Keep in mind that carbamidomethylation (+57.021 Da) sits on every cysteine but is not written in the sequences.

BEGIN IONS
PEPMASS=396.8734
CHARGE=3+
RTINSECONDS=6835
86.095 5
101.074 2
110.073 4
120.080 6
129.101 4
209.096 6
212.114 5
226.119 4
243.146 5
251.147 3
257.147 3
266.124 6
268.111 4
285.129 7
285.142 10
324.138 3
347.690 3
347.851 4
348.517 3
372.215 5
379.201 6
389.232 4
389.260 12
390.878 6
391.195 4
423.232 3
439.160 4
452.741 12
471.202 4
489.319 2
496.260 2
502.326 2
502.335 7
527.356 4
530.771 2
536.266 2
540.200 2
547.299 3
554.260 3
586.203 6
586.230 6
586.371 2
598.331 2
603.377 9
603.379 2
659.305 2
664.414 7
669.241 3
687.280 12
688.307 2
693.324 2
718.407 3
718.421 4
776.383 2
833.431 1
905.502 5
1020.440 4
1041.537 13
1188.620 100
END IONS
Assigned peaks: y3 +NKK 389.260, y4 +I 502.335, y5 +T 603.379, y6 +D 718.407, y7 +D 833.431, y8^2 +A 452.741, y9 +H 1041.537, y9^3 347.851, b2 +FH 285.129, b4 +AD 471.202, b5 +D 586.230, b6 +T 687.280, y1-18 129.101, y3-17 372.215, y5-17 586.371, b6-18 669.241, a2 257.147, parent-18^3 390.878, parent-17^3 391.195, int. HADD 439.160, Imm-L/I 86.095, Imm-H 110.073, Imm-F 120.080
Interpretation: FHADDTINKK, confident, 99%
PTMs: none
Matched intensity: 36%
Bond coverage: 7 of 9
Protein match: Metalloendopeptidase (bmp1.L, A0A1L8H230)
Protein positions: 948-957
Protein's organism: Xenopus laevis
Observed mass: 1187.598 Da
Stretches of unproven order: N8-K10

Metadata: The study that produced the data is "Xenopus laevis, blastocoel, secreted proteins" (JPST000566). Sample organism: Xenopus laevis. The protease here was trypsin.